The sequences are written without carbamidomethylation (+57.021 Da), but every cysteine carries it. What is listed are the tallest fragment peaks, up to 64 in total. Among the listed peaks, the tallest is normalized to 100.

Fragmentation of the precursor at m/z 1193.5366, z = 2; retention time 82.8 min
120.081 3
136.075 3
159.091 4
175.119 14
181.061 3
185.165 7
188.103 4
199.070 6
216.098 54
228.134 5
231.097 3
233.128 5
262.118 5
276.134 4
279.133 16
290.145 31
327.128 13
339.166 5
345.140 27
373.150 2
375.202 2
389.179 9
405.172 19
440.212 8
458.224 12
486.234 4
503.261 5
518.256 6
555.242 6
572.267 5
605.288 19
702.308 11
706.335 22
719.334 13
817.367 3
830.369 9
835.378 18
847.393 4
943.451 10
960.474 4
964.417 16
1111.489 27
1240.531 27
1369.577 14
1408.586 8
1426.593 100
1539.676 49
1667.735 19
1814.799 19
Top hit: NTEINFQLGEEFEETSIDDR
Reliability: firm
Mods: none | Precursor error: -0.9 ppm | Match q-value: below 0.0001 | Protein: Fatty acid-binding protein, brain (Fabp7, P51880) | Protein's organism: Mus musculus | Stretches of unproven order: N1-T2
Explained peaks: 175.119 = y1; 290.145 = y2; 405.172 = y3; 518.256 = y4; 605.288 = y5; 706.335 = y6; 835.378 = y7; 964.417 = y8; 1111.489 = y9; 1240.531 = y10; 1369.577 = y11; 1426.593 = y12; 1539.676 = y13; 1667.735 = y14; 1814.799 = y15; 216.098 = b2; 345.140 = b3; 458.224 = b4; 572.267 = b5; 719.334 = b6; 847.393 = b7; 960.474 = b8; 817.367 = y7-H2O; 1408.586 = y12-H2O; 199.070 = b2-NH3; 327.128 = b3-H2O; 440.212 = b4-H2O; 555.242 = b5-NH3; 702.308 = b6-NH3; 830.369 = b7-NH3; 943.451 = b8-NH3; 188.103 = a2; 228.134 = int(IN); 231.097 = int(TE); 262.118 = int(NF); 276.134 = int(FQ); 375.202 = int(INF); 503.261 = int(INFQ); 120.081 = immonium F

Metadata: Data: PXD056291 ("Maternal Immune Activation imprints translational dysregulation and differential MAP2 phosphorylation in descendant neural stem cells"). The origin of the sample is Mus musculus. Urea lysis, DTT/IAM, trypsin bead digestion, desalting and TiO2 phosphopeptide enrichment on AssayMAP Bravo; nanoLC (90 min gradient) on Q Exactive Plus, data-dependent HCD. Conditions of this sample: material: neural stem cell line from fetal forebrain. Proteolysis: trypsin.